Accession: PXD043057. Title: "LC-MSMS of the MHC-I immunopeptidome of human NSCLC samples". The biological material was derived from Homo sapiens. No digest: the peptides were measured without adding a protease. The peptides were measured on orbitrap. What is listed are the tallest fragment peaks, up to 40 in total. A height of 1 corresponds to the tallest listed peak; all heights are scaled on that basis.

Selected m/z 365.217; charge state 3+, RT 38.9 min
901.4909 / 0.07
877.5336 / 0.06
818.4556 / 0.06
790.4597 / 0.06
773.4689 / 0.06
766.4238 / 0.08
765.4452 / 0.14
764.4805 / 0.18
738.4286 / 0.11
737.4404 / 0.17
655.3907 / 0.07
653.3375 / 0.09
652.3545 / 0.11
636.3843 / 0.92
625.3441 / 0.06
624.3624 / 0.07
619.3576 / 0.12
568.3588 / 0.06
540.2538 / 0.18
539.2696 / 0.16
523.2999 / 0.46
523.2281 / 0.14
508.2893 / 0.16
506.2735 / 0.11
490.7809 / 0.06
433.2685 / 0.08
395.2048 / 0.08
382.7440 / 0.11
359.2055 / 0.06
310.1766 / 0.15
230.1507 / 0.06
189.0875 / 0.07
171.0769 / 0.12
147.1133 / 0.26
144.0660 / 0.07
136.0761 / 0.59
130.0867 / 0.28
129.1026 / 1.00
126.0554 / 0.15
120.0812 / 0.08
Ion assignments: 129.1026 -> y1-H2O, 130.0867 -> y1-NH3, 136.0761 -> immonium Y, 147.1133 -> y1, 230.1507 -> TK internal, 310.1766 -> y2, 382.7440 -> y6(2+), 433.2685 -> y7(2+), 490.7809 -> y8(2+), 506.2735 -> y4-NH3, 523.2999 -> y4, 619.3576 -> y5-NH3, 636.3843 -> y5, 764.4805 -> y6
Putative peptide: LDTKIGRYK
Posterior probability: 0.99
Modified residues: none; Calculated mass: 1092.6291 Da; Explained intensity: 63%; Bonds covered: 7 of 8; Protein: SWI/SNF-related matrix-associated actin-dependent regulator of chromatin subfamily A member 5 (SMARCA5, O60264); Protein positions: 921-929; Species: Homo sapiens; Observed mass: 1092.629 Da; Order taken from the database: G6-R7